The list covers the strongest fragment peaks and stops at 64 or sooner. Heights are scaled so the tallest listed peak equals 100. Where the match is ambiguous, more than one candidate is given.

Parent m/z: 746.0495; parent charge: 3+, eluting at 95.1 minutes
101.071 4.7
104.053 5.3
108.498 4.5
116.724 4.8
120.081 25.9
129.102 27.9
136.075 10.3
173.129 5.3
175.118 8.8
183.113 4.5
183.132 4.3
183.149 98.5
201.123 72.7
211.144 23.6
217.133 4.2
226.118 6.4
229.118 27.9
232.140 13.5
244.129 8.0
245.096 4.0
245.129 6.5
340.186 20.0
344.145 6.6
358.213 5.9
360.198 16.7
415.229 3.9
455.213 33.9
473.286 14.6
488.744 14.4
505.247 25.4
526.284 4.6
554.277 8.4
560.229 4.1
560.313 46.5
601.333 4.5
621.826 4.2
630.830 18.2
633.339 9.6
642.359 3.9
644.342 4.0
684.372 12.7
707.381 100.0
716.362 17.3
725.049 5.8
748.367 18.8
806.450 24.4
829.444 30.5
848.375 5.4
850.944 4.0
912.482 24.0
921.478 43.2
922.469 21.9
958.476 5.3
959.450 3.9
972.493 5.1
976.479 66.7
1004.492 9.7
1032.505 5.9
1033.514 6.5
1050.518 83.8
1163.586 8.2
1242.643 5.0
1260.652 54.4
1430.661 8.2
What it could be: {"DLDKPFLM(+15.99)PIEDVFSIQGR": "99%"}
Formula: C101H158N24O31S
Calculated mass: 2235.1246 Da
Mass error: +0.9 ppm
Share of listed intensity explained: 83%
Backbone bonds with an ion: 14 of 18
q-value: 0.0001
Residues whose order the peaks leave open: D1-L2, K4-F6, P9-I10
Identified fragments: [(101.071, "immonium Q"), (104.053, "immonium M"), (120.081, "immonium F"), (175.118, "y(1)"), (183.149, "int(PI-CO)"), (201.123, "a(2)"), (211.144, "int(PI)"), (217.133, "int(PF-CO)"), (229.118, "b(2)"), (232.140, "y(2)"), (244.129, "int(DK)"), (245.096, "int(M(+15.99)P)"), (245.129, "int(PF)"), (340.186, "int(PIE)"), (344.145, "b(3)"), (358.213, "int(PFL)"), (360.198, "y(3)"), (415.229, "b(7)++"), (455.213, "b(4)-NH3"), (473.286, "y(4)"), (488.744, "b(8)++"), (505.247, "int(PFLM(+15.99))"), (554.277, "int(PIEDV)"), (560.313, "y(5)"), (621.826, "y(11)-H2O++"), (630.830, "y(11)++"), (707.381, "y(6)"), (716.362, "b(6)"), (806.450, "y(7)"), (829.444, "b(7)"), (912.482, "b(8)-CH4SO"), (921.478, "y(8)"), (958.476, "b(8)-H2O"), (959.450, "b(8)-NH3"), (976.479, "b(8)"), (1032.505, "y(9)-H2O"), (1033.514, "y(9)-H2O 13C"), (1050.518, "y(9)"), (1242.643, "y(11)-H2O"), (1260.652, "y(11)")]

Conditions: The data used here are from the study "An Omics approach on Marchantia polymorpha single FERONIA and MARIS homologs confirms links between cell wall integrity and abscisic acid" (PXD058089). This sample is of Marchantia polymorpha origin. The study compares Marchantia polymorpha knock-down mutants of the FERONIA homolog (Mpfer-1) and the MARIS homolog (Mpmri-1) with wild-type Tak-1 and Tak-2 by transcriptomics and proteomics. It asks how these cell wall integrity components regulate defense and abscisic acid responses. Protein cleavage by trypsin. The instrument was Q Exactive Plus, and the fragmentation method was HCD.